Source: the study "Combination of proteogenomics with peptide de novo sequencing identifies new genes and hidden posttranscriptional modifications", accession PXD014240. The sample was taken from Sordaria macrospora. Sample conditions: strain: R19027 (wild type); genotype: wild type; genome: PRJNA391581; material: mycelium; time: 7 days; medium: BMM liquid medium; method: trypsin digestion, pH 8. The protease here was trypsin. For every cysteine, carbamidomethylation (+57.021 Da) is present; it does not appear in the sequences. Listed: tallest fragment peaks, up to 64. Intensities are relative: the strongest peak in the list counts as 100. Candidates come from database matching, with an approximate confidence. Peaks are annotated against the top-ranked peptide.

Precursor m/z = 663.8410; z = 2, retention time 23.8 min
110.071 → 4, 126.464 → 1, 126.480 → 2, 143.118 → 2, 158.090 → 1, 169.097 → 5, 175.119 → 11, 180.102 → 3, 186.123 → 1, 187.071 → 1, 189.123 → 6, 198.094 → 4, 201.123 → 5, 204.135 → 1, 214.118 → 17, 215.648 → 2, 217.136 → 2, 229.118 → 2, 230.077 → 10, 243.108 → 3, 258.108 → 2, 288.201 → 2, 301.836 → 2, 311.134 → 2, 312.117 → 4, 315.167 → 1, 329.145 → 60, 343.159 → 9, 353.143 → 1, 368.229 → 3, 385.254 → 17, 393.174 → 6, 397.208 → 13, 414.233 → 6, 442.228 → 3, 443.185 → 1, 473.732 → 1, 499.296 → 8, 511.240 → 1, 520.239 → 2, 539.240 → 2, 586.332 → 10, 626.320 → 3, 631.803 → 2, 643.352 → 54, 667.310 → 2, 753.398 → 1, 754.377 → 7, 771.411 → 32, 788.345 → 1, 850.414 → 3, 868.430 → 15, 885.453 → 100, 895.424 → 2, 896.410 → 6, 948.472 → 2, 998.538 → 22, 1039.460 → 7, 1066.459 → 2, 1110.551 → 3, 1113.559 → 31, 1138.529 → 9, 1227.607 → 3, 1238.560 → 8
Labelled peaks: 158.090 -> y1-NH3, 175.119 -> y1, 186.123 -> a2, 201.123 -> internal DI-CO, 214.118 -> b2, 229.118 -> internal DI, 230.077 -> internal ND, 243.108 -> internal NQ, 288.201 -> y2, 311.134 -> b3-H2O, 312.117 -> b3-NH3, 329.145 -> b3, 343.159 -> internal NDI, 368.229 -> y3-NH3, 385.254 -> y3, 414.233 -> a4, 442.228 -> b4, 499.296 -> y4, 539.240 -> b5-NH3, 586.332 -> y5, 626.320 -> y6-NH3, 643.352 -> y6, 667.310 -> b6-NH3, 753.398 -> y7-H2O, 754.377 -> y7-NH3, 771.411 -> y7, 868.430 -> y8-NH3, 885.453 -> y8, 998.538 -> y9, 1113.559 -> y10, 1227.607 -> y11
Ranking: {"VNDINQGSNPLR": 0.99}
Modified residues: none
Chemical formula: C54H91N19O20
Mass error: -1.0 ppm
Matched intensity: 80%
Cleavages seen: 11 of 11
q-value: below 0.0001
From protein: Meiotically up-regulated gene 190 protein (SMACR_06218, A0A8S8ZMV7)
Neutral mass: 1325.667 Da